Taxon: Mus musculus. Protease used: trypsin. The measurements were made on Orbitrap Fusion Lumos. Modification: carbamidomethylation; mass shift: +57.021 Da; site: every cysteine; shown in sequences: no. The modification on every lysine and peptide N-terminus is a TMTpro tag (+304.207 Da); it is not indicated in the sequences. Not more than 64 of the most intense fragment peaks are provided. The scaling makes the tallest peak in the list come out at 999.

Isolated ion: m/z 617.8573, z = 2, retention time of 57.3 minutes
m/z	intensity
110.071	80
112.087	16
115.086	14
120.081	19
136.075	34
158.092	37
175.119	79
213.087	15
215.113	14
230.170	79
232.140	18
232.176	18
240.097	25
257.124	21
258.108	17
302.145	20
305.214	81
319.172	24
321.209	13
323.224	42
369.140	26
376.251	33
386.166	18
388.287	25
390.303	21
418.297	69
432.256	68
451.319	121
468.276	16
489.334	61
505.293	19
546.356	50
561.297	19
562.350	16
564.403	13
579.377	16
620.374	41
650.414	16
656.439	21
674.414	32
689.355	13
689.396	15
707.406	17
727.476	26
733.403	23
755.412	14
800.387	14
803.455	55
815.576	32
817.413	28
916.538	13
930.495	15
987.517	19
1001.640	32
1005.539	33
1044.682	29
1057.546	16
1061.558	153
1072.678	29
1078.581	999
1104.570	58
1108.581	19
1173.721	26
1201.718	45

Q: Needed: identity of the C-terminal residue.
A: R = arginine.

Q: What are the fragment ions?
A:
112.087 imm R-NH3
158.092 y(1)-NH3+
175.119 y(1)+
215.113 y(2)-NH3+
232.140 y(2)+
302.145 y(3)-NH3+
305.214 whole tag
319.172 y(3)+
390.303 a(1)+
418.297 b(1)+
432.256 y(4)+
546.356 b(2)+
561.297 y(5)+
674.414 b(3)+
689.355 y(6)+
800.387 y(7)-NH3+
803.455 b(4)+
817.413 y(7)+
916.538 b(5)+

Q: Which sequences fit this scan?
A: LQQELSGR
Estimated confidence: confident, 99%
Runners-up: -

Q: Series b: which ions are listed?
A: b1, b2, b3, b4 and b5.